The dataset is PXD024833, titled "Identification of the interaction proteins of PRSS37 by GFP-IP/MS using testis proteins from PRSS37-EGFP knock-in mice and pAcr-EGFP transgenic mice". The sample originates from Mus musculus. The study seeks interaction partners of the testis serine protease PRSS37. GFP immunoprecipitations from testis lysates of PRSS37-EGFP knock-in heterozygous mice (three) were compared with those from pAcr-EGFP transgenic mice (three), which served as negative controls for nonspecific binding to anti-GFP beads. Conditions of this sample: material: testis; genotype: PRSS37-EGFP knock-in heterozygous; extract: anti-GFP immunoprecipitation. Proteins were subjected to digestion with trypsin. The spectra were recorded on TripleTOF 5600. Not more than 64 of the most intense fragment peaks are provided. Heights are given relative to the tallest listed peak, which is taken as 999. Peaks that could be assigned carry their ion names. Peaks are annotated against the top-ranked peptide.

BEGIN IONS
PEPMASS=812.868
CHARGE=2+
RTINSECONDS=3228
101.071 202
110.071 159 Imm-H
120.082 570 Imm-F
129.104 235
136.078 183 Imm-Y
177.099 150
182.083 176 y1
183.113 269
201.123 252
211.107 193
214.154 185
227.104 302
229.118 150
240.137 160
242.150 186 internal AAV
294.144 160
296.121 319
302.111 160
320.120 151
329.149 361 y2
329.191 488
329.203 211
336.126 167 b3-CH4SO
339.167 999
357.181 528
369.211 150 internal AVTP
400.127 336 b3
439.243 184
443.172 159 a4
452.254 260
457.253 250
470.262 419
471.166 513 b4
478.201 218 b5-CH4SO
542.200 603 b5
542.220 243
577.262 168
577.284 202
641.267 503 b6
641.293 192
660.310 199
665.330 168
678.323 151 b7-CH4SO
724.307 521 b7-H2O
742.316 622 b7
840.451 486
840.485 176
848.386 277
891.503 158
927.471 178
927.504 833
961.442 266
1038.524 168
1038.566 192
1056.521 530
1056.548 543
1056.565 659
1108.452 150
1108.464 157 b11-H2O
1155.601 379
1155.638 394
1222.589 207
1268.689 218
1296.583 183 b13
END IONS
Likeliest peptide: DM(+15.99)HAAVTPESAIGFY
Est. probability: 0.99
Close rivals: none in contention
Monoisotopic mass: 1623.7239 Da | Protein: Intraflagellar transport protein 57 homolog (Ift57, Q8BXG3) | Residues whose order the peaks leave open: D1-H3, P8-G13